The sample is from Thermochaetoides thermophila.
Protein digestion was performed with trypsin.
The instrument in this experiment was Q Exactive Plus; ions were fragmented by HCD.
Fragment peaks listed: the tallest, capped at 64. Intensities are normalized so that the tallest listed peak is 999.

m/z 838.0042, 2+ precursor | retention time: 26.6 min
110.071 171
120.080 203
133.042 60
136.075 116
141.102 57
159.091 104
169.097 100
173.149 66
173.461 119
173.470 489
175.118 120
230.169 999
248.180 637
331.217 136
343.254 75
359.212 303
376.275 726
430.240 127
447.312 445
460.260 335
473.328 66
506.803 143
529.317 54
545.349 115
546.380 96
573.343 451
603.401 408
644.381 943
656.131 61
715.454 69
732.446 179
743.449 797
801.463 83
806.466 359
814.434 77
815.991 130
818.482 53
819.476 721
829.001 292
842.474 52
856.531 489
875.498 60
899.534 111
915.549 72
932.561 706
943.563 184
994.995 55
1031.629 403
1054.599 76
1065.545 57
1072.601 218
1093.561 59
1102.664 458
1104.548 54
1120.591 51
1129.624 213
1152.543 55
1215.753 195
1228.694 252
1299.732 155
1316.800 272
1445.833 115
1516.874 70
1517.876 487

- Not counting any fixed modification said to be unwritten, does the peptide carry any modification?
  Yes. Mods: a TMT 6/10/11-plex tag on the N-terminus and a TMT 6/10/11-plex tag on K12.

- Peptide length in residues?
  Peptide length = 12 residues.

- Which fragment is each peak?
  y1 (376.275), y2 (447.312), y3 (546.380), y4 (603.401), y5 (732.446), y6 (819.476), y7 (932.561), y8 (1031.629), y9 (1102.664), y10 (1215.753), y11 (1316.800), b1 (359.212), b2 (460.260), b3 (573.343), b4 (644.381), b5 (743.449), b6 (856.531), b7 (943.563), b8 (1072.601), b9 (1129.624), b10 (1228.694), b11 (1299.732), y6-H2O (801.463), b8-H2O (1054.599), a1 (331.217), a3 (545.349), a5 (715.454), precursor-H2O++ (829.001), cleaved tag (230.169)

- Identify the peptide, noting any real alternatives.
  #1 [TMT6plex]-ETLAVLSEGVAK[TMT6plex] (0.99)

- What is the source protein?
  3-hydroxyacyl-CoA dehydrogenase-like protein (CTHT_0034930, G0S6H4, Chaetomium thermophilum), residues 309 to 320.

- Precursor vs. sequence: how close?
  Theoretical m/z = 838.0057, thus error = -1.8 ppm.

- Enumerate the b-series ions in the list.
  b1, b2, b3, b4, b5, b6, b7, b8, b9, b10 and b11.